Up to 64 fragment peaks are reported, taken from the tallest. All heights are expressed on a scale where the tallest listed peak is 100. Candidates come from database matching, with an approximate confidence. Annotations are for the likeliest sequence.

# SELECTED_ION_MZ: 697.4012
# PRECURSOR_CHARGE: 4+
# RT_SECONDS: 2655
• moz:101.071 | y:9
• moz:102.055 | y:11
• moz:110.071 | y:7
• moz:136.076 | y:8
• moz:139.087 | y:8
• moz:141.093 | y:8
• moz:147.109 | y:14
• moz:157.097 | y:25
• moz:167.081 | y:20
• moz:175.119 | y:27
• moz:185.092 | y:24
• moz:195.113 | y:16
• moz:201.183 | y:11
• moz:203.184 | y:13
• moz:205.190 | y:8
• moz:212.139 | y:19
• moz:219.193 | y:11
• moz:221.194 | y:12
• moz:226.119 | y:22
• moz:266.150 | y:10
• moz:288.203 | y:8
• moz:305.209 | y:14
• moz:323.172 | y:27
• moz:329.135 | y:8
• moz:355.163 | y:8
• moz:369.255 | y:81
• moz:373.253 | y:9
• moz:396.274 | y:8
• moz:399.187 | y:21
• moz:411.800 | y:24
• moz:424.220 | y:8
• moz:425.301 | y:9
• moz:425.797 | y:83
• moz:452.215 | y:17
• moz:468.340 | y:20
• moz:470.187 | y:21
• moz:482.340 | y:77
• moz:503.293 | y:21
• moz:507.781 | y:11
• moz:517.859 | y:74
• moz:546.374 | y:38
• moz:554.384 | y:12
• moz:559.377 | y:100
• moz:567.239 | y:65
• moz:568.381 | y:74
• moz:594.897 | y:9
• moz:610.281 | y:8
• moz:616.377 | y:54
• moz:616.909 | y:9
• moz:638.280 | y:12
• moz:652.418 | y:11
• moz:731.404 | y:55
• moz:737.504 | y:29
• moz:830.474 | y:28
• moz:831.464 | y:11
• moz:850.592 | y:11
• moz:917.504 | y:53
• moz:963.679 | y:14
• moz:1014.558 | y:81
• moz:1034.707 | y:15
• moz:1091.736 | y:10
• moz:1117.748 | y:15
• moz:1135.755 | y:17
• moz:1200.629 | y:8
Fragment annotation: 175.119 is y1 | 288.203 is y2 | 503.293 is y4 | 616.377 is y5 | 731.404 is y6 | 830.474 is y7 | 917.504 is y8 | 1014.558 is y9 | 507.781 is y9^2 | 1200.629 is y11 | 737.504 is b1 | 369.255 is b1^2 | 850.592 is b2 | 425.797 is b2^2 | 963.679 is b3 | 482.340 is b3^2 | 1034.707 is b4 | 517.859 is b4^2 | 1135.755 is b5 | 568.381 is b5^2 | 616.909 is b6^2 | 1117.748 is b5-H2O | 559.377 is b5-H2O^2 | 157.097 is int(PS-CO) | 167.081 is int(PS-H2O) | 185.092 is int(PS) | 195.113 is int(PP) | 226.119 is int(PQ) | 323.172 is int(PPQ) | 399.187 is int(PSVD) | 424.220 is int(TPPQ) | 452.215 is int(PPQE) | 470.187 is int(PQED) | 567.239 is int(PPQED) | 638.280 is int(PPQEDA) | 101.071 is imm. Q | 102.055 is imm. E | 305.209 is intact tag
Proposed sequence: (+304.21)-K(+304.21)ILATPPQEDAPSVDITNIR
Confidence: 0.99
PTMs: an iTRAQ 8-plex tag on the N-terminus and an iTRAQ 8-plex tag on K1
Formula: C109[13C]14H208N32[15N]2O38
Calculated mass: 2785.5799 Da
Error: -1.5 ppm
Share of listed intensity explained: 80%
Neutral mass: 2785.576 Da
Stretches of unproven order: P7-E9, D10-A11, T17-N18

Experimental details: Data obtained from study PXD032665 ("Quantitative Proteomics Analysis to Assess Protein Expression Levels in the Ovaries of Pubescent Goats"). Species of origin: Capra hircus. Digestion: trypsin. MS/MS acquired on Q Exactive HF.